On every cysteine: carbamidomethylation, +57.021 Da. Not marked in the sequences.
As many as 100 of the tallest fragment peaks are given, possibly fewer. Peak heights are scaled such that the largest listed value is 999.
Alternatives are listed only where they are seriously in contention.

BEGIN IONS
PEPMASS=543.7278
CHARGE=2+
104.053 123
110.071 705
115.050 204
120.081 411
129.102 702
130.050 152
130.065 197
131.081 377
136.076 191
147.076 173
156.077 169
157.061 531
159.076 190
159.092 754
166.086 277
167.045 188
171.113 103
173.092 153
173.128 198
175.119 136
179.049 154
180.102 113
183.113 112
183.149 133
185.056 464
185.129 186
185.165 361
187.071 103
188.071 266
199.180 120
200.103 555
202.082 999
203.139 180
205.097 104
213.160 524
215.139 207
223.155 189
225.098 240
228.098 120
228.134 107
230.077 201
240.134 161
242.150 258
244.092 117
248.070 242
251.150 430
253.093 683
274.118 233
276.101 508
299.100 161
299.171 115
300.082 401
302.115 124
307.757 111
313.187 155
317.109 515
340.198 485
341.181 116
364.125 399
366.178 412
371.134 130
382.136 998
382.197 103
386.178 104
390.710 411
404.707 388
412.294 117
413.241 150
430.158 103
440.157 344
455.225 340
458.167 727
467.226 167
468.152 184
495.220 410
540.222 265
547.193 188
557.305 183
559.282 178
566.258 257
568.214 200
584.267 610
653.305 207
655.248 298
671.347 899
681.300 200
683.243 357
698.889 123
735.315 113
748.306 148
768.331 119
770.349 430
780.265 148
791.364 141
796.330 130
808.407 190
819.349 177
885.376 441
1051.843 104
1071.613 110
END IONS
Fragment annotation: 203.139: y2; 340.198: y3; 455.225: y4; 584.267: y5; 770.349: y6; 885.376: y7; 202.082: b2; 317.109: b3; 185.129: y2-H2O; 566.258: y5-H2O; 185.056: b2-NH3; 299.100: b3-H2O; 300.082: b3-NH3; 364.125: int. EDH-H2O; 366.178: int. DHL; 382.136: int. EDH; 495.220: int. EDHL; 568.214: int. WEDH; 110.071: imm. H; 159.092: imm. W
Likeliest peptide: SNDWEDHLA
Posterior probability: 0.99
Next best: n/a
Modifications: none | Elemental formula: C46H63N13O18 | Monoisotopic mass: 1085.4414 Da | Precursor mass error: -0.3 ppm | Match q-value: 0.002 | From protein: Heat shock protein 90 (hsp-90, Q18688) | Location: 288-296 | Taxon: Caenorhabditis elegans | Residues the ladder does not order: S1-N2, L8-A9

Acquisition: Sample species: Caenorhabditis elegans. Conditions of this sample: strain: syp-4::ha(ie29); gfp::cosa-1(meIs8); genotype: HA-tagged SYP-4, GFP-tagged COSA-1; material: meiotic nuclei from germline; time: young adult (48 hours after L1); medium: peptone-enriched nematode growth medium with E. coli OP50; treatment: bait: anti-HA antibody (SYP-4::HA); extract: anti-HA immunoprecipitation, in-gel digestion. Proteins were cut into peptides with chymotrypsin.